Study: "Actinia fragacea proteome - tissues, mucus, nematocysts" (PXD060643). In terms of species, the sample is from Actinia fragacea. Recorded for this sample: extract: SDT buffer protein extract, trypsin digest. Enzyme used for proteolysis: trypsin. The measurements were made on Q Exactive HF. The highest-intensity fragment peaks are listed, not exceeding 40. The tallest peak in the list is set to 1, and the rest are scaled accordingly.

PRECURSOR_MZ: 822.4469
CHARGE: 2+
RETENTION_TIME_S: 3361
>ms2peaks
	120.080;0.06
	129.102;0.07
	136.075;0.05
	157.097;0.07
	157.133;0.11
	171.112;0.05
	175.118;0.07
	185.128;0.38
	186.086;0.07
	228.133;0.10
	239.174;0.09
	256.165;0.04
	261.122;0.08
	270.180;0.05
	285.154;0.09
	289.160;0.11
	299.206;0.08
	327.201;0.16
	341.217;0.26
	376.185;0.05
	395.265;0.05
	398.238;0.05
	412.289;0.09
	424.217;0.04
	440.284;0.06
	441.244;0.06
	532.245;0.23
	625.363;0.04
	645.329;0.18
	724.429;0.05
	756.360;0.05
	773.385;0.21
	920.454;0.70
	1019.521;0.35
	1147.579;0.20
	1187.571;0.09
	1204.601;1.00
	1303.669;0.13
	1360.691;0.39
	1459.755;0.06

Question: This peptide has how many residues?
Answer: It contains 15 residues.

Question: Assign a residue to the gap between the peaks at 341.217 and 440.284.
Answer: The gap amounts to 99.067; the matching residue is valine (V) at residue mass 99.068.

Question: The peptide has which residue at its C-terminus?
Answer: That is arginine (R).

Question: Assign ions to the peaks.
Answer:
175.118	y1 +R
289.160	y2 +N
532.245	y4 +NE
645.329	y5 +I
773.385	y6 +Q
920.454	y7 +F
1019.521	y8 +V
1147.579	y9 +Q
1204.601	y10 +G
1303.669	y11 +V
1360.691	y12 +G
1459.755	y13 +V
185.128	b2 +IA
341.217	b4 +VG
440.284	b5 +V
625.363	b7 +GQ
724.429	b8 +V
756.360	y6-NH3
1187.571	y10-NH3
157.133	a2
412.289	a5
129.102	internal-VG-CO
157.097	internal-VG
171.112	internal-AV
186.086	internal-GQ
228.133	internal-QV
256.165	internal-VGV
285.154	internal-VGQ
327.201	internal-AVGV
120.080	imm. F

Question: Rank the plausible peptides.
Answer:
1. IAVGVGQVFQINENR [99%]

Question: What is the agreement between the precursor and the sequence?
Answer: The expected m/z is 822.4468, making the error +0.1 ppm.

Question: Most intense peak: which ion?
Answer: The identity of the m/z 1204.601 peak is y10: the last 10 residues (GQVFQINENR), charge 1+.